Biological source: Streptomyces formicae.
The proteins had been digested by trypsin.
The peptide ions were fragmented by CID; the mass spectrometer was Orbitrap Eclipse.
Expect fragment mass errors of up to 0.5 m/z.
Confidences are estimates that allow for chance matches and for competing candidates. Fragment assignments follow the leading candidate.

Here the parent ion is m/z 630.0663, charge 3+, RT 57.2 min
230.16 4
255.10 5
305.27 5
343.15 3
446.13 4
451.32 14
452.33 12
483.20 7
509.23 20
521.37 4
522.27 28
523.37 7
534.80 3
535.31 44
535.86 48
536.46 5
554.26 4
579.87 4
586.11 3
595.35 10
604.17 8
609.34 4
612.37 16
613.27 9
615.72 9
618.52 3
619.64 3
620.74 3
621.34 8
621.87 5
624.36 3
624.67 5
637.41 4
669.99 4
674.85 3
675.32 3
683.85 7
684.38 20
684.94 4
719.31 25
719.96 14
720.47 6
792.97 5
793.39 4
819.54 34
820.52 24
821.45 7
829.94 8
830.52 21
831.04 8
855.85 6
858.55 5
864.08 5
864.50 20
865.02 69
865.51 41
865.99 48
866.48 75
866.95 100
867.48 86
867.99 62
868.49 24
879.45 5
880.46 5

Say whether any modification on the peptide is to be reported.
Modified: yes (a TMTpro tag on the N-terminus, a TMTpro tag on K4 and a TMTpro tag on K9).

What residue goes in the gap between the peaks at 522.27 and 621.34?
The gap amounts to 99.07; the matching residue is valine (V) at residue mass 99.07.

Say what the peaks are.
y1 451.32, b2 509.23, y2 522.27, y2+i 523.37, b4²⁺ 535.31, a3 609.34, y3 621.34, b3 637.41, b7²⁺ 684.38, b8²⁺ or y8²⁺ 719.31, y5 819.54

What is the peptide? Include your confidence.
[TMTpro]-FGQK[TMTpro]PTVAK[TMTpro] (0.99)

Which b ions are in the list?
b2, b3, b4 and b7.

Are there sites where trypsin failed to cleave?
Zero missed sites.

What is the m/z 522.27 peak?
The peak at m/z 522.27 is y2: the last 2 residues (AK), charge 1+.

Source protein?
peptidylprolyl isomerase (KY5_1441c, A0A291Q428), residues 62 to 70.